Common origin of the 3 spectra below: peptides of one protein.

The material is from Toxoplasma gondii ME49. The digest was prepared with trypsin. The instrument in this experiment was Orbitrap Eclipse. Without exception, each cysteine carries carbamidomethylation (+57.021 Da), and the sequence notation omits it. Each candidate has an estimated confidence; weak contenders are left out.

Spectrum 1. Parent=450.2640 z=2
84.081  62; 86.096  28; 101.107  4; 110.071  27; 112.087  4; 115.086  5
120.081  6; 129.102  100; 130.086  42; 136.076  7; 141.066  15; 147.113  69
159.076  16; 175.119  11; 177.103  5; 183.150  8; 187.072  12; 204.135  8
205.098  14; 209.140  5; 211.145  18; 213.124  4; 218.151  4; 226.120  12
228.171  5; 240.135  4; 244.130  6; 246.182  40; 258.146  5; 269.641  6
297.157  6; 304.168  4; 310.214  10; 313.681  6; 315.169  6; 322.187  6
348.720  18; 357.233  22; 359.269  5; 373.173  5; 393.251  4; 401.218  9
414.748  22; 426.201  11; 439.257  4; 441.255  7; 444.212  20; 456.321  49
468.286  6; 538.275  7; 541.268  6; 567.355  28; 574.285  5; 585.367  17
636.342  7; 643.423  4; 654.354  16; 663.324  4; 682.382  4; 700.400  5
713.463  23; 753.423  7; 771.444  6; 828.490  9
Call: ADKEPLVK (confidence 99%)
Annotation: 147.113 is y(1), 246.182 is y(2), 359.269 is y(3), 456.321 is y(4), 585.367 is y(5), 713.463 is y(6), 357.233 is y(6)^2, 828.490 is y(7), 414.748 is y(7)^2, 187.072 is b(2), 315.169 is b(3), 444.212 is b(4), 541.268 is b(5), 654.354 is b(6), 753.423 is b(7), 129.102 is y(1)-18, 130.086 is y(1)-17, 228.171 is y(2)-18, 567.355 is y(5)-18, 348.720 is y(6)-17^2, 297.157 is b(3)-18, 426.201 is b(4)-18, 636.342 is b(6)-18, 159.076 is a(2), 441.255 is precursor-18^2, 183.150 is internal PL-28, 211.145 is internal PL, 240.135 is internal KE-18, 244.130 is internal DK, 258.146 is internal KE, 310.214 is internal PLV, 373.173 is internal DKE, 439.257 is internal EPLV, 468.286 is internal KEPL, 84.081 is imm K-17, 86.096 is imm L/I, 101.107 is imm K

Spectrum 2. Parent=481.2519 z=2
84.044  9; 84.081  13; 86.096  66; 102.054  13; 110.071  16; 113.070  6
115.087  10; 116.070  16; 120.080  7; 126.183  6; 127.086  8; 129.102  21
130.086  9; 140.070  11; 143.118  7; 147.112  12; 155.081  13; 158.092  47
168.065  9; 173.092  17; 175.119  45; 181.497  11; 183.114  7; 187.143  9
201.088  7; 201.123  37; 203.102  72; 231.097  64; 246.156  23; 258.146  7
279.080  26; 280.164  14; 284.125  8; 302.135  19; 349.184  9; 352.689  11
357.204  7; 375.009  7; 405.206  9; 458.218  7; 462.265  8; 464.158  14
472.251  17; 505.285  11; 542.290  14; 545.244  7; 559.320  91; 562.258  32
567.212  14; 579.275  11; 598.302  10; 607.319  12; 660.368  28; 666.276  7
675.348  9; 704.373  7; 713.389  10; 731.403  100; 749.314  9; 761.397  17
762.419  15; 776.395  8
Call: TEATPLSSR (confidence 99%)
Annotation: 175.119 is y(1), 349.184 is y(3), 462.265 is y(4), 559.320 is y(5), 280.164 is y(5)^2, 660.368 is y(6), 731.403 is y(7), 231.097 is b(2), 302.135 is b(3), 158.092 is y(1)-17, 542.290 is y(5)-17, 713.389 is y(7)-18, 357.204 is y(7)-18^2, 284.125 is b(3)-18, 203.102 is a(2), 155.081 is internal AT-18, 173.092 is internal AT, 183.114 is internal LS-18, 201.088 is internal EA, 201.123 is internal LS, 84.044 is imm E-18, 86.096 is imm L/I, 102.054 is imm E

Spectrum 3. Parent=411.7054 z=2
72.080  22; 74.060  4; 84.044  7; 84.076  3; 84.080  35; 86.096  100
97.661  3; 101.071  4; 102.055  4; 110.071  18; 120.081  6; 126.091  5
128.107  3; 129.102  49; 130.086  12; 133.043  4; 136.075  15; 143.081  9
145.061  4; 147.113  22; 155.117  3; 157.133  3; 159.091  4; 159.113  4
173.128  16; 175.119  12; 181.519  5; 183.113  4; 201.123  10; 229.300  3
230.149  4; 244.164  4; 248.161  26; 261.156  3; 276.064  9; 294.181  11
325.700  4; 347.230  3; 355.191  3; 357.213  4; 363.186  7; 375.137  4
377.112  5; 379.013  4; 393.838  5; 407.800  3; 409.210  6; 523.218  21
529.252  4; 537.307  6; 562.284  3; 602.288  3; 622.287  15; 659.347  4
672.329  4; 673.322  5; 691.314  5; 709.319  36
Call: LSVCDTK (confidence 99%)
Annotation: 147.113 is y(1), 248.161 is y(2), 363.186 is y(3), 523.218 is y(4), 622.287 is y(5), 709.319 is y(6), 201.123 is b(2), 129.102 is y(1)-18, 130.086 is y(1)-17, 230.149 is y(2)-18, 691.314 is y(6)-18, 183.113 is b(2)-18, 173.128 is a(2), 276.064 is internal CD, 377.112 is internal CDT, 72.080 is imm V, 74.060 is imm T, 84.080 is imm K-17, 86.096 is imm L/I, 133.043 is imm C(cam)

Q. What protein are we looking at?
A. Tsp1 domain TSP12 (Precursor),related protein (TGME49_279420, S8G720).

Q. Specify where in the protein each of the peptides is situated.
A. LSVCDTK (728-734), ADKEPLVK (803-810), TEATPLSSR (1178-1186).

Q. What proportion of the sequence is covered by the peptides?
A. 2% of the sequence (24 out of 1329 residues).